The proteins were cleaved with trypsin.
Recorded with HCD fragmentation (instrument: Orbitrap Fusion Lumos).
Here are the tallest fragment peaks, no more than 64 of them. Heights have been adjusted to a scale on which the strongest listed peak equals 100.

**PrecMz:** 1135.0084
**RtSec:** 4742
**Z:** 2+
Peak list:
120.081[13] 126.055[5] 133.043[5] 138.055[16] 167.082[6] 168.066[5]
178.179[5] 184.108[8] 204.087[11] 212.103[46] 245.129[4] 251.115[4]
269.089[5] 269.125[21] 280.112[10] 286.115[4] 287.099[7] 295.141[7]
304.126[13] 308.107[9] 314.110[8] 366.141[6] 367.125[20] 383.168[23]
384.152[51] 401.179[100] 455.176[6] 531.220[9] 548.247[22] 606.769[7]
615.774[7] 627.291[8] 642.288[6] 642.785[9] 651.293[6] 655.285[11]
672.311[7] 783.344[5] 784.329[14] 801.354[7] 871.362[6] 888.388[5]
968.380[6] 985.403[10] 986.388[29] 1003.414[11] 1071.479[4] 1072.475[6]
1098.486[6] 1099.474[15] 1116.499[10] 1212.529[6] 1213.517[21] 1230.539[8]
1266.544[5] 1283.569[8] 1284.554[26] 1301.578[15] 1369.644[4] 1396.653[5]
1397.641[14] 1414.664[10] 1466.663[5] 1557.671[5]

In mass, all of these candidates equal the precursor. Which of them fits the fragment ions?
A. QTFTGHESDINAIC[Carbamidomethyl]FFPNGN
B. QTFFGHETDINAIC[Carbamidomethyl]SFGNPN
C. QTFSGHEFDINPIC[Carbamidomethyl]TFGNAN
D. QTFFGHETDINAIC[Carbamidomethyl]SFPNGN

A, which is QTFTGHESDINAIC[Carbamidomethyl]FFPNGN.

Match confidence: high, 99%
Ions assigned:
ion	m/z
y3 +NGN	304.13
y4 +P	401.18
y5 +F	548.25
b6	672.31
b7 +E	801.35
b8 +S	888.39
b9 +D	1003.41
b10 +I	1116.50
b11 +N	1230.54
b11++	615.77
b12 +A	1301.58
b12++	651.29
b13 +I	1414.66
y3-H2O	286.12
y3-NH3	287.10
y4-H2O	383.17
y4-NH3	384.15
y5-NH3	531.22
b2-H2O	212.10
b6-NH3	655.29
b7-H2O	783.34
b7-NH3	784.33
b8-NH3	871.36
b9-H2O	985.40
b9-NH3	986.39
b10-H2O	1098.49
b10-NH3	1099.47
b11-H2O	1212.53
b11-NH3	1213.52
b11-H2O++	606.77
b12-H2O	1283.57
b12-NH3	1284.55
b12-H2O++	642.29
b12-NH3++	642.79
b13-H2O	1396.65
b13-NH3	1397.64
b14-NH3	1557.67
internal FP	245.13
internal PNG	269.13
internal C[Carbamidomethyl]F-CO	280.11
internal C[Carbamidomethyl]F	308.11
internal C[Carbamidomethyl]FF	455.18
imm(F)	120.08
imm(C(cam))	133.04